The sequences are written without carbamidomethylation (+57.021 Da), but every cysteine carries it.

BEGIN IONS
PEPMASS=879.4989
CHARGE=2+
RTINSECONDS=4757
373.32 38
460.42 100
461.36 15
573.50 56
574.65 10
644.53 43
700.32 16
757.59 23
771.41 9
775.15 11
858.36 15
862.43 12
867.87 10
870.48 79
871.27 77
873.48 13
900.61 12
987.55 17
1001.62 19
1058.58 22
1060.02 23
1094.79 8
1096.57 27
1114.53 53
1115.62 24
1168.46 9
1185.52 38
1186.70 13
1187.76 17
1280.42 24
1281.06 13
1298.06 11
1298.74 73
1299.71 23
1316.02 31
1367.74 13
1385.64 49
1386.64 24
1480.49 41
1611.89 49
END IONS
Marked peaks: y(3) at 373.32; y(4) at 460.42; y(5) at 573.50; y(6) at 644.53; y(7) at 757.59; y(8) at 858.36; y(9) at 987.55; y(10) at 1058.58; y(11) at 1187.76; y(12) at 1316.02; b(6) at 700.32; b(7) at 771.41; b(8) at 900.61; b(9) at 1001.62; b(10) at 1114.53; b(11) at 1185.52; b(12) at 1298.74; b(13) at 1385.64; b(15) at 1611.89; b(10)-H2O at 1096.57; b(13)-H2O at 1367.74; p-H2O(2+) at 870.48; y(4) iso1 at 461.36; y(5) iso1 at 574.65; b(10) iso1 at 1115.62; b(11) iso1 at 1186.70; b(12) iso1 at 1299.71; b(13) iso1 at 1386.64
Putative peptide: DLTLQEAETIALSILK, 60%; else ELSLQEAETIALSILK, 30%
The fragments do not clearly separate these candidates.
Precursor neutral mass: 1756.983 Da

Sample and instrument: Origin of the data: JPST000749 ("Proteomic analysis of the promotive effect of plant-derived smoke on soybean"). Experimental condition: organism: Glycine max (soybean). The peptides result from digestion with trypsin. Measurements were performed with LTQ Orbitrap as the instrument. Low-resolution MS/MS; allow 0.5 m/z on fragment masses.